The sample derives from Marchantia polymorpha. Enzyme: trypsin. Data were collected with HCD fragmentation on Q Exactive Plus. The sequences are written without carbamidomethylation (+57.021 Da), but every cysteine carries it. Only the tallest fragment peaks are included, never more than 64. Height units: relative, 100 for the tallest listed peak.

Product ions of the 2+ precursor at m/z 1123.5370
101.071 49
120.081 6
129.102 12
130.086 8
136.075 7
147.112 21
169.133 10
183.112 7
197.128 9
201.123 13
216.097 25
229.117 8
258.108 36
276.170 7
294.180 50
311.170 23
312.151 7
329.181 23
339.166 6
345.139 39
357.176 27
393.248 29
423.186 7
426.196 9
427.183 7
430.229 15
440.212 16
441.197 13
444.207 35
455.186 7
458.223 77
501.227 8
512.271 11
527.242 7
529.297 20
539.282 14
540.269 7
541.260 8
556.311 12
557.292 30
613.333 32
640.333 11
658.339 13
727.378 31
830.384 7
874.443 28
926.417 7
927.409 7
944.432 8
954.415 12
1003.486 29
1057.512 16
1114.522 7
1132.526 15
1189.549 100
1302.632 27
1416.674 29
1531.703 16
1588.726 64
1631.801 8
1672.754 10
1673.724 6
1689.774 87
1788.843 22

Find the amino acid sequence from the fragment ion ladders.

Converting the precursor at m/z 1123.5370 (2+) to neutral mass gives 2245.059 Da.

y fragments, read from the C-terminus, starting with one water and one proton (19.018):
y1 147.112: +128.094 = K
y2 294.180: +147.068 = F
y3 393.248: +99.068 = V
y4 556.311: +163.063 = Y
y5 613.333: +57.022 = G
y6 727.378: +114.045 = N
y7 874.443: +147.065 = F
y8 1003.486: +129.043 = E
y9 1132.526: +129.040 = E
y10 1189.549: +57.023 = G
y11 1302.632: +113.083 = L/I
y12 1416.674: +114.042 = N
y13 1531.703: +115.029 = D
y14 1588.726: +57.023 = G
y15 1689.774: +101.048 = T
y16 1788.843: +99.069 = V
From the end of the y ladder to the whole peptide (MH+): 457.22 = an unresolved gap

b ions in order from the N-terminus, measured from a proton (1.007):
b2 201.123: +200.116 = tentatively L/I + S, or T + V, order unknown
b3 329.181: +128.058 = Q
b4 458.223: +129.042 = E
b5 557.292: +99.069 = V
b6 658.339: +101.047 = T
b8 830.384: +172.045 = tentatively D + G, order unknown
b9 944.432: +114.048 = N
b10 1057.512: +113.080 = L/I

These singly charged ions give only part of the sequence: {200.116}QEVTGDNLGEEFNGYVFK. L = Leu or Ile.

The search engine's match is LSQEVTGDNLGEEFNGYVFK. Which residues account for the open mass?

- LS: calculated 200.116, observed 200.116
Total: 2245.054 Da calculated, 2245.059 Da from the precursor.

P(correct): 0.99
Fragment matches: imm(Q) (101.071), imm(F) (120.081), y1-H2O+ (129.102), y1-NH3+ (130.086), imm(Y) (136.075), y1+ (147.112), b2-H2O+ (183.112), b2+ (201.123), int SQ (216.097), int EV (229.117), int QE (258.108), y2-H2O+ (276.170), y2+ (294.180), b3-H2O+ (311.170), b3-NH3+ (312.151), b3+ (329.181), int QEV-H2O (339.166), int SQE (345.139), int QEV (357.176), y3+ (393.248), a4+ (430.229), b4-H2O+ (440.212), b4-NH3+ (441.197), int SQEV (444.207), b4+ (458.223), a5+ (529.297), b5-H2O+ (539.282), b5-NH3+ (540.269), y4+ (556.311), b5+ (557.292), y5+ (613.333), b6-H2O+ (640.333), b6+ (658.339), y6+ (727.378), b8+ (830.384), y7+ (874.443), b9-H2O+ (926.417), b9-NH3+ (927.409), b9+ (944.432), y8+ (1003.486), b10+ (1057.512), y9+ (1132.526), y10+ (1189.549), y11+ (1302.632), y12+ (1416.674), y13+ (1531.703), y14+ (1588.726), b16-H2O+ (1672.754), b16-NH3+ (1673.724), y15+ (1689.774), y16+ (1788.843)